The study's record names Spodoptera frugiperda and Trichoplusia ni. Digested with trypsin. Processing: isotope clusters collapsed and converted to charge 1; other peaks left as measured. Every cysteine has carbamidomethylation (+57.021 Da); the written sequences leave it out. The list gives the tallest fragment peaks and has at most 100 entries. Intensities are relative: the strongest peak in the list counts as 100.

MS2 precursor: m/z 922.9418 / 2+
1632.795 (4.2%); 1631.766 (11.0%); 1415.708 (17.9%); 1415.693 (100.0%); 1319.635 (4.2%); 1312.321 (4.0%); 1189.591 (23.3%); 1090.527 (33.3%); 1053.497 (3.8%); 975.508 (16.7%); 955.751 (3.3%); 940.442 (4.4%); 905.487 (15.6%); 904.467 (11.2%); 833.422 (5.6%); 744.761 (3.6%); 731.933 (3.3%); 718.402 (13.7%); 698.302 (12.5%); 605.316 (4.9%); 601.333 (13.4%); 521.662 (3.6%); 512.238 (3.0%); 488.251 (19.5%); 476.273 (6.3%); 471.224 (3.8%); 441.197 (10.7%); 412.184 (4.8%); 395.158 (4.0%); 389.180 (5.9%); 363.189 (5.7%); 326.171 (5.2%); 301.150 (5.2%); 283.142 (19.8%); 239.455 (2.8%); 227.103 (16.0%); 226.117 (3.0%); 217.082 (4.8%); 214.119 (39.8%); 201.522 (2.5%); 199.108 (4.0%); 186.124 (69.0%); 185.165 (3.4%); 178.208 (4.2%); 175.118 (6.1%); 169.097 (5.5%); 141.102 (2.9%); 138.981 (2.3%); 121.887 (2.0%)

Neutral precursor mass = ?
The value is 1843.869 Da, the product of (m/z − 1.00728) and 2.

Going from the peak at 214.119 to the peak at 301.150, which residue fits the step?
The spacing comes out at 87.031. That corresponds to serine (S), residue mass 87.032.

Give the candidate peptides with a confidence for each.
NVSEPEVDAADLELSEK
Conf.: 99%

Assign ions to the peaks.
a2 186.124 | int. EP-CO 199.108 | b2 214.119 | int. SE 217.082 | int. EP 227.103 | b3-H2O 283.142 | b3 301.150 | int. PEV 326.171 | y3 363.189 | b4-H2O 412.184 | int. PEVD 441.197 | y4 476.273 | y9²⁺ 488.251 | int. PEVDA 512.238 | y5 605.316 | y6 718.402 | y7 833.422 | y8 904.467 | y9 975.508 | y10 1090.527 | y11 1189.591 | y13 1415.693 | y15 1631.766

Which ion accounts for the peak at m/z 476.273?
The ion y4 accounts for m/z 476.273: the last 4 residues (LSEK), charge 1+.

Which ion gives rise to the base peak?
At m/z 1415.693: y13, corresponding to the last 13 residues (PEVDAADLELSEK), charge 1+.

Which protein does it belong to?
DNA-(apurinic or apyrimidinic site) endonuclease (LOC113508536, A0A7E5X477, Trichoplusia ni), residues 30 to 46.

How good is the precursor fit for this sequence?
Compared with the calculated m/z (922.9416), the error amounts to +0.2 ppm.